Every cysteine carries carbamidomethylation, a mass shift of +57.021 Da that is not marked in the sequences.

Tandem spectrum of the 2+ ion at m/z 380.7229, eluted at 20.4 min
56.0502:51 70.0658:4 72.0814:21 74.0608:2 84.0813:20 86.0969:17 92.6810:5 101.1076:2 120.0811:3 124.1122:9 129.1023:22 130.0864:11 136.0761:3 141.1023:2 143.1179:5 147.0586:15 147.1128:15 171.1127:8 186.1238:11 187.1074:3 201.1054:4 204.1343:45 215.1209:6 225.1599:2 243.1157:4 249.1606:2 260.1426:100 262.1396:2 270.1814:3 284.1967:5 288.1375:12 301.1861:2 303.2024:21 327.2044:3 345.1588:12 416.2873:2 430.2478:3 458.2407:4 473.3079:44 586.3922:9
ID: [Carbamyl]-MIGLVGK
Confidence: 90%
Alternative assignments: none in contention
Modified residues: carbamylation on the N-terminus
Chemical formula: C33H61N9O9S
Share of listed intensity explained: 80%
Bonds covered: 6 of 6
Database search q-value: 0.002
Peak annotations:
56.0502 51 none
70.0658 4 none
72.0814 21 immonium V
74.0608 2 none
84.0813 20 immonium K-NH3
86.0969 17 immonium L/I
92.6810 5 none
101.1076 2 immonium K
120.0811 3 none
124.1122 9 none
129.1023 22 y1-H2O
130.0864 11 y1-NH3
136.0761 3 none
141.1023 2 none
143.1179 5 int. IG-CO
147.0586 15 a1
147.1128 15 y1
171.1127 8 int. IG
186.1238 11 y2-H2O
187.1074 3 y2-NH3
201.1054 4 none
204.1343 45 y2
215.1209 6 none
225.1599 2 none
243.1157 4 none
249.1606 2 none
260.1426 100 a2
262.1396 2 none
270.1814 3 int. GLV
284.1967 5 int. IGL
288.1375 12 b2
301.1861 2 none
303.2024 21 y3
327.2044 3 int. GLVG
345.1588 12 b3
416.2873 2 y4
430.2478 3 a4
458.2407 4 b4
473.3079 44 y5
586.3922 9 y6

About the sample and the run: The proteins had been digested by trypsin. The technique used to fragment the peptides was HCD.